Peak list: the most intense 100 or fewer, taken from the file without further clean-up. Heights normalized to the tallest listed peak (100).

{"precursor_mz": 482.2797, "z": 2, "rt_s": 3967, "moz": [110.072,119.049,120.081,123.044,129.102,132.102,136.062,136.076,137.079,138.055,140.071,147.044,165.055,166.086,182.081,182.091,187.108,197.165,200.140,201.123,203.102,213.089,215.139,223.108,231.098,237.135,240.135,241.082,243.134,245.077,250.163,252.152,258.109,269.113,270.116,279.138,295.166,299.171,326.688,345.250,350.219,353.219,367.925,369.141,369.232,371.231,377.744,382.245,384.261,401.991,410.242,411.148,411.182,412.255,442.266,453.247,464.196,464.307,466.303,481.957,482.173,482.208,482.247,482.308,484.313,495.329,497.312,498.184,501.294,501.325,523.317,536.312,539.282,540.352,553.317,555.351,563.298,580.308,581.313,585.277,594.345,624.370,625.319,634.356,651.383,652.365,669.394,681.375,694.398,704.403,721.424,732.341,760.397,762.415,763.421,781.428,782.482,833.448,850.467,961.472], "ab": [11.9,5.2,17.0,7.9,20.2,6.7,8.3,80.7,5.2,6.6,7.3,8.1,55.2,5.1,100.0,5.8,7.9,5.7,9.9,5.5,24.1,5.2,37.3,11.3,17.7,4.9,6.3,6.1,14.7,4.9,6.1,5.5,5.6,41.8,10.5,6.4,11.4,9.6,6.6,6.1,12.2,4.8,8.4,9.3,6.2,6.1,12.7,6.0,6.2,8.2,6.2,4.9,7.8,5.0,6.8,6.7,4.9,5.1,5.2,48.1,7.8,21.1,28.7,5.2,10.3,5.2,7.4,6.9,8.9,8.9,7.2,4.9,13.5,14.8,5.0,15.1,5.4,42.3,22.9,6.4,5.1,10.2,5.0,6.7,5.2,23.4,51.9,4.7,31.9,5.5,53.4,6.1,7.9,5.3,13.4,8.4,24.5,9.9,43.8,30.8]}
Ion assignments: 182.081 y1+ +Y; 295.166 y2+ +L; 721.424 y6+; 850.467 y7+ +E; 243.134 b2+ +IE; 371.231 b3+ +K; 484.313 b4+ +I; 555.351 b5+ +A; 669.394 b6+ +N; 782.482 b7+ +L; 704.403 y6-NH3+; 833.448 y7-NH3+; 353.219 b3-H2O+; 466.303 b4-H2O+; 651.383 b6-H2O+; 652.365 b6-NH3+; 326.688 b6-NH3++; 215.139 a2+; 299.171 internal-IAN; 412.255 internal-IANL; 442.266 internal-EKIA; 136.076 immonium Y; 137.079 immonium Y 13C
Ranked matches:
  IEKIANLY (confidence 0.99)
Theoretical neutral mass: 962.5437 Da
Error: +1.2 ppm
Explained intensity: 38%
Cleavages seen: 7 of 7
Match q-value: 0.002
Protein: Transcription factor CP2-like protein 1 (TFCP2L1, Q9NZI6)
Location: 415-422
Protein's organism: Homo sapiens
Observed mass: 962.545 Da

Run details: Species: Homo sapiens. Sample details: material: primary tumor tissue (large intestine); clinical group: colorectal adenocarcinoma; extract: HLA class I peptides (W6/32 immunoprecipitation). The samples were not digested with a protease. The instrument in this experiment was Orbitrap Ascend.